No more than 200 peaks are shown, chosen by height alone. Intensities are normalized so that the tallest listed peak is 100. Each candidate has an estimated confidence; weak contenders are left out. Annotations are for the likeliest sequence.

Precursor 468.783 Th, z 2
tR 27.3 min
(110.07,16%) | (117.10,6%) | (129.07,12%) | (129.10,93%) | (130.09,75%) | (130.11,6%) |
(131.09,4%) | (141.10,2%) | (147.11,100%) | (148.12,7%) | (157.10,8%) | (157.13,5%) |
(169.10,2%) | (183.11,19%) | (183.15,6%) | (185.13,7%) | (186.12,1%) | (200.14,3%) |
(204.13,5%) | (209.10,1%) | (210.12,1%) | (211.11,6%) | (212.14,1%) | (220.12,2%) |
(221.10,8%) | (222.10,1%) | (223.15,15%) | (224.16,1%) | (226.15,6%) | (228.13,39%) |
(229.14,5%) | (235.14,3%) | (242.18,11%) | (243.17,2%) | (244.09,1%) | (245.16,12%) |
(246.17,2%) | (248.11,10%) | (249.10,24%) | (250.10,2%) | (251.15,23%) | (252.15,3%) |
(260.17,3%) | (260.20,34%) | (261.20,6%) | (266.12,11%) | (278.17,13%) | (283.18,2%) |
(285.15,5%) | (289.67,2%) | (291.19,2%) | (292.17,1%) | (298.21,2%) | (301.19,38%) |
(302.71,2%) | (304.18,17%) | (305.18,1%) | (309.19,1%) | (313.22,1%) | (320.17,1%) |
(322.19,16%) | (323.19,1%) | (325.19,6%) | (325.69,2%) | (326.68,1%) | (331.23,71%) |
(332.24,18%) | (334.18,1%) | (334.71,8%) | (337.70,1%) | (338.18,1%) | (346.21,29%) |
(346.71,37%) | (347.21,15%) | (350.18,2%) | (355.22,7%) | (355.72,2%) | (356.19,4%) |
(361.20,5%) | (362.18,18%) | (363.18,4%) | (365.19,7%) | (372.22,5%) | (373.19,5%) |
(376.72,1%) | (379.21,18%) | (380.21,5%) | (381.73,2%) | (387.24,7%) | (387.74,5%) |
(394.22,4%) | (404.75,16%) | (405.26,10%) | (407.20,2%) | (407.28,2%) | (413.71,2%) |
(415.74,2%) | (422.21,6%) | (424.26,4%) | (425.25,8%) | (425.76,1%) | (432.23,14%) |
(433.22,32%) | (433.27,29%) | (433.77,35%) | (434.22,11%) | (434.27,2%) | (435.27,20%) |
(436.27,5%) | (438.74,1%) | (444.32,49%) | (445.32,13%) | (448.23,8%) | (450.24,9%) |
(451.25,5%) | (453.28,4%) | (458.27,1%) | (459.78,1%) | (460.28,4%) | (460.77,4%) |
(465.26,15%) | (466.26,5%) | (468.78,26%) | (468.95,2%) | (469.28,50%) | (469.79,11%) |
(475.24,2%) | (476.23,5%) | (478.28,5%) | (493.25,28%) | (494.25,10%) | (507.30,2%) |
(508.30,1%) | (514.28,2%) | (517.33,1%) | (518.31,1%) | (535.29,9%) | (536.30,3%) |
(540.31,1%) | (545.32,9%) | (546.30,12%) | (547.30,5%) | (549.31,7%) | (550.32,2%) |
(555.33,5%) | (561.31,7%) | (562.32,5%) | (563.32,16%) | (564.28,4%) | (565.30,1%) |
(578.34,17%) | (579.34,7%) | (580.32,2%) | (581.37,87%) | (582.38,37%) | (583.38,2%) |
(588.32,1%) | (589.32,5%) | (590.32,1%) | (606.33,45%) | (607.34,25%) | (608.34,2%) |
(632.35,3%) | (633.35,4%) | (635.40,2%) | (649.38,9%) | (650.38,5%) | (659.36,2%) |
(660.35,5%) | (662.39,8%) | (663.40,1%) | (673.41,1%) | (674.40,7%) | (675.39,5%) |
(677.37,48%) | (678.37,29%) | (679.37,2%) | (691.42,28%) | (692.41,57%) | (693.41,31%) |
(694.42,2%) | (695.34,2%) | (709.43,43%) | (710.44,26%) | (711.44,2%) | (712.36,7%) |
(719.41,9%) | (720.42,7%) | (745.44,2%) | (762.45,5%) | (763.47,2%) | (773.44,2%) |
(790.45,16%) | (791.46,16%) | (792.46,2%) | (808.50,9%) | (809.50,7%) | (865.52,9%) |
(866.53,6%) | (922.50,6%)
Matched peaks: y1 +K at 147.11 | y2 +L at 260.20 | y3 +A at 331.23 | y4 +I at 444.32 | y5 +H at 581.37 | y5^2 at 291.19 | y6 +Q at 709.43 | y6^2 at 355.22 | y7 +V at 808.50 | y7^2 at 404.75 | y8 +G at 865.52 | y8^2 at 433.27 | b2 +AG at 129.07 | b3 +V at 228.13 | b4 +Q at 356.19 | b5 +H at 493.25 | b6 +I at 606.33 | b7 +A at 677.37 | b8 +L at 790.45 | y1-18 at 129.10 | y1-17 at 130.09 | y2-18 at 242.18 | y2-17 at 243.17 | y3-18 at 313.22 | y6-17 at 692.41 | b3-18 at 210.12 | b4-18 at 338.18 | b5-18 at 475.24 | b5-17 at 476.23 | b6-18 at 588.32 | b7-18 at 659.36 | b7-17 at 660.35 | a3 at 200.14 | a5 at 465.26 | a6 at 578.34 | a7 at 649.38 | prec-18^2 at 459.78 | prec^2 at 468.78 | int(GV) at 157.10 | int(IA-28) at 157.13 | int(IA) at 185.13 | int(HI-28) at 223.15 | int(HI) at 251.15 | int(QH) at 266.12 | int(GVQ) at 285.15 | int(IAL) at 298.21 | int(HIA) at 322.19 | int(VQH) at 365.19 | int(QHI) at 379.21 | int(GVQH) at 422.21 | int(HIAL) at 435.27 | int(VQHI) at 478.28 | imm(H) at 110.07 | y1-18+i at 130.11 | y1-17+i at 131.09 | y1+i at 148.12 | int(HI-28)+i at 224.16 | b3+i at 229.14 | int(HI)+i at 252.15 | y2+i at 261.20 | int(HIA)+i at 323.19 | y3+i at 332.24 | y6^2+i at 355.72 | int(QHI)+i at 380.21 | y7^2+i at 405.26 | int(HIAL)+i at 436.27 | y4+i at 445.32 | a5+i at 466.26 | b5+i at 494.25 | y5+i at 582.38 | y5+2i at 583.38 | b6+i at 607.34 | b6+2i at 608.34 | a7+i at 650.38 | b7+i at 678.37 | b7+2i at 679.37 | y6-17+i at 693.41 | y6-17+2i at 694.42 | y6+i at 710.44 | y6+2i at 711.44 | b8+i at 791.46 | b8+2i at 792.46 | y7+i at 809.50 | y8+i at 866.53
Call: AGVQHIALK
Estimated probability: 99%
Modifications: none
Monoisotopic mass: 935.5553 Da
Explained intensity: 65%
Source protein: 4-hydroxyphenylpyruvate dioxygenase (HPD, P32754)
Location: 262-270
Organism: Homo sapiens
Observed mass: 935.551 Da

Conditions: The analysed material came from Homo sapiens. Peptide fragmentation: HCD.